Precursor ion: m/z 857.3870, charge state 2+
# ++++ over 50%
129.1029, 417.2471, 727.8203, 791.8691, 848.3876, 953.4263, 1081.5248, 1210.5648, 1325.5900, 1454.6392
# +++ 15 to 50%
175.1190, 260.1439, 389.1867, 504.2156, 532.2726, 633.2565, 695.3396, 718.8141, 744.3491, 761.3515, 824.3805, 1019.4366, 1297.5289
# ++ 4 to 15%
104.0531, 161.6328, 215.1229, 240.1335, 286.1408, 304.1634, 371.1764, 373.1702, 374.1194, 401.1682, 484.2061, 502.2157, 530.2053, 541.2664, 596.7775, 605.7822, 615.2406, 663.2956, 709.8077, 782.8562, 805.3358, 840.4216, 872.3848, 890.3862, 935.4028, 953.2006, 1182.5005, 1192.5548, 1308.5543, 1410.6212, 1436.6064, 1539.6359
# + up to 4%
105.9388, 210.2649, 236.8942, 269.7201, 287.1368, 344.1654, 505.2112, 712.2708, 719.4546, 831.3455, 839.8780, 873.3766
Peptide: MKEDEKEEYDLER
Match probability: 0.75
Precursor neutral mass: 1712.759 Da
Peak annotations:
M immonium: 104.0531
y1: 175.1190
b2: 260.1439
y2-NH3: 287.1368
y2: 304.1634
b3-H2O: 371.1764
int(KED): 373.1702
int(EDE): 374.1194
b3: 389.1867
y3: 417.2471
int(KEDE): 502.2157
b4: 504.2156
y4: 532.2726
y8²⁺: 541.2664
y9-H2O²⁺: 596.7775
y9²⁺: 605.7822
b5-H2O: 615.2406
b5: 633.2565
y10²⁺: 663.2956
y5: 695.3396
y11-H2O²⁺: 718.8141
y11²⁺: 727.8203
b6: 761.3515
y12-H2O²⁺: 782.8562
y12²⁺: 791.8691
y6: 824.3805
precursor-H2O²⁺: 848.3876
b7-H2O: 872.3848
b7-NH3: 873.3766
b7: 890.3862
y7-H2O: 935.4028
y7: 953.4263
b8: 1019.4366
y8: 1081.5248
b9: 1182.5005
y9-H2O: 1192.5548
y9: 1210.5648
b10: 1297.5289
y10-NH3: 1308.5543
y10: 1325.5900
b11: 1410.6212
y11-H2O: 1436.6064
y11: 1454.6392

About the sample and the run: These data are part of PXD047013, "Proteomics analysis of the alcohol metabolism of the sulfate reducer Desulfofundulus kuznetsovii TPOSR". Derived from Desulfofundulus sp. TPOSR. The sample: strain: TPOSR (DSM 110707); genome: GCF_011393055.1; material: cells; treatment: lactate (20 mM) as electron donor; time: mid-exponential phase. The protease here was trypsin. Instrument: Orbitrap Exploris 480, HCD.